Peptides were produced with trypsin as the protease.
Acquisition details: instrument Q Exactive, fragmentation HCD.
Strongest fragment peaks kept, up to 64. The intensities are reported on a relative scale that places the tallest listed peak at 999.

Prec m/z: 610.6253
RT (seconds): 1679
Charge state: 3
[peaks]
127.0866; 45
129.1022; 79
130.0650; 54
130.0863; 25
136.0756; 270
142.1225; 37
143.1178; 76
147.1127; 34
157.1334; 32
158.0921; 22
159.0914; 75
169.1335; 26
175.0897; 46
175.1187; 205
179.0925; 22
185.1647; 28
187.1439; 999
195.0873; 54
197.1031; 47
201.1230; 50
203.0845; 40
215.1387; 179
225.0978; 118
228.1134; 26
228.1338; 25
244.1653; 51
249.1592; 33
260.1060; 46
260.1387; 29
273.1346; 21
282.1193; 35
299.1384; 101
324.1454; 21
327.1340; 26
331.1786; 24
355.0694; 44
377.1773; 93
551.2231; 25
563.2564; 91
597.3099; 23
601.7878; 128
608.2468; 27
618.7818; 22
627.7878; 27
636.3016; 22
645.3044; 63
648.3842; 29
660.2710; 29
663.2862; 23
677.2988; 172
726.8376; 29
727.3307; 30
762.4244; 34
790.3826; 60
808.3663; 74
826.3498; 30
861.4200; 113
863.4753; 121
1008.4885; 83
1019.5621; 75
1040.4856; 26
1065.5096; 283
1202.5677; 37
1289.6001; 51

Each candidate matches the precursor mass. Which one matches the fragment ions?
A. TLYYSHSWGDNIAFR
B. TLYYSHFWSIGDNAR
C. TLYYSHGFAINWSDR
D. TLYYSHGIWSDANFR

C
Totals of matched b and y ions: 9 for A, 9 for B, 16 for C and 10 for D.

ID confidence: very high, 99%
What each peak is: 175.1187: y1, 377.1773: y3, 563.2564: y4, 677.2988: y5, 790.3826: y6, 861.4200: y7, 1008.4885: y8, 1065.5096: y9, 1202.5677: y10, 601.7878: y10 2+, 1289.6001: y11, 645.3044: y11 2+, 726.8376: y12 2+, 808.3663: y13 2+, 215.1387: b2, 1040.4856: b9, 158.0921: y1-NH3, 660.2710: y5-NH3, 636.3016: y11-H2O 2+, 187.1439: a2, 195.0873: HG internal, 197.1031: SH-CO internal, 225.0978: SH internal, 228.1338: IN internal, 282.1193: SHG internal, 299.1384: YY-CO internal, 327.1340: YY internal, 551.2231: YYSH internal, 136.0756: immonium Y, 159.0914: immonium W